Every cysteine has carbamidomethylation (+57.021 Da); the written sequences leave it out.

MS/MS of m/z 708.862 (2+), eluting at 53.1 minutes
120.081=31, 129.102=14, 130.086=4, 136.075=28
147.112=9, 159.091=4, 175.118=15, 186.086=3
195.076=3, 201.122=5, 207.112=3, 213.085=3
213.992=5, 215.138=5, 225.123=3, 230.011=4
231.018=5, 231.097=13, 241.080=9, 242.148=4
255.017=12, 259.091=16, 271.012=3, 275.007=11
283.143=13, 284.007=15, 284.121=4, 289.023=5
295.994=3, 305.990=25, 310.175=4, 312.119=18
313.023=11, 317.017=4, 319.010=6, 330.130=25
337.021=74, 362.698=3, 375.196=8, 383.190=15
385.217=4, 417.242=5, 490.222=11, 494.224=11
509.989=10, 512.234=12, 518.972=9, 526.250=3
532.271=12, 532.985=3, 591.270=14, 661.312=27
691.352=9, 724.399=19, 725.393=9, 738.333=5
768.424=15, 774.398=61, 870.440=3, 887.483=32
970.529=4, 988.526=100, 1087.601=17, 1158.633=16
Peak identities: {"175.118": "y1", "417.242": "y3", "532.271": "y4", "661.312": "y5", "774.398": "y6", "887.483": "y7", "988.526": "y8", "1087.601": "y9", "1158.633": "y10", "259.091": "b2", "330.130": "b3", "970.529": "y8-H2O", "241.080": "b2-H2O", "312.119": "b3-H2O", "512.234": "b5-H2O", "231.097": "a2", "201.122": "internal VT", "215.138": "internal TL"}
Plausible peptides: {"EEAVTLLEDLER": 0.70, "EEAVTILEDLER": 0.25}
Mass alone cannot separate the I and L versions.
Measured neutral mass: 1415.709 Da

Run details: Species sampled: Homo sapiens. For these spectra the fragmentation method was HCD.